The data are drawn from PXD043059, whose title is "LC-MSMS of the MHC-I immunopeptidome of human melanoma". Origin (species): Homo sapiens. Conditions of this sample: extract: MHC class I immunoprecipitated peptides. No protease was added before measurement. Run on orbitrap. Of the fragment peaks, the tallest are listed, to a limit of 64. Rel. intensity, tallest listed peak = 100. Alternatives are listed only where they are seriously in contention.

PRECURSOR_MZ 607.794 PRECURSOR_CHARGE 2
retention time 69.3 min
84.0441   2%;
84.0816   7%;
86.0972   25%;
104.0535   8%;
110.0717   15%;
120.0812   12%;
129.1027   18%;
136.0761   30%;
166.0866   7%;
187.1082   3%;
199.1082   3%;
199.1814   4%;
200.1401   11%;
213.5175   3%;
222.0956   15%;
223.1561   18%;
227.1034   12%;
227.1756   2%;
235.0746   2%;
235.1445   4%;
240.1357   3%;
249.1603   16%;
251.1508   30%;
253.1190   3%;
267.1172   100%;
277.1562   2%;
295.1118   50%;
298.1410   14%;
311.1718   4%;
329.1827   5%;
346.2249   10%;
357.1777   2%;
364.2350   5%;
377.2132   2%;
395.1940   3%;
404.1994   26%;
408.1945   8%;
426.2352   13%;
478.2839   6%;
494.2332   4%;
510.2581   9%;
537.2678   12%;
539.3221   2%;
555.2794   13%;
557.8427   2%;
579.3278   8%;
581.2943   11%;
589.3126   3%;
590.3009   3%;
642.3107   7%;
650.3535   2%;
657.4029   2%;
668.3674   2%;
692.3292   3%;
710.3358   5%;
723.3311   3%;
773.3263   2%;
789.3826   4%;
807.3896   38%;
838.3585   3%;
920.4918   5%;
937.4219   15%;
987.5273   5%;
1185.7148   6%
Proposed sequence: MYLPEAKESF
Confidence: 0.99
Monoisotopic mass: 1213.5689 Da | Share of listed intensity explained: 67% | Bond coverage: 7 of 9 | Protein match: Cleavage and polyadenylation specificity factor subunit 1 (CPSF1, Q10570) | Protein positions: 1282-1291
Annotation: 166.09 -> y1 +F, 253.12 -> y2 +S, 510.26 -> y4 +KE, 581.29 -> y5 +A, 710.34 -> y6 +E, 807.39 -> y7 +P, 404.20 -> y7^2, 295.11 -> b2 +MY, 408.19 -> b3 +L, 692.33 -> y6-H2O, 789.38 -> y7-H2O, 395.19 -> y7-H2O^2, 267.12 -> a2, 199.11 -> int. PE-CO, 200.14 -> int. AK, 227.10 -> int. PE, 249.16 -> int. YL-CO, 277.16 -> int. YL, 298.14 -> int. PEA, 311.17 -> int. EAK-H2O, 329.18 -> int. EAK, 426.24 -> int. PEAK, 555.28 -> int. PEAKE, 642.31 -> int. PEAKES, 84.04 -> imm E-H2O, 84.08 -> imm K-NH3, 86.10 -> imm L/I, 104.05 -> imm M, 120.08 -> imm F, 136.08 -> imm Y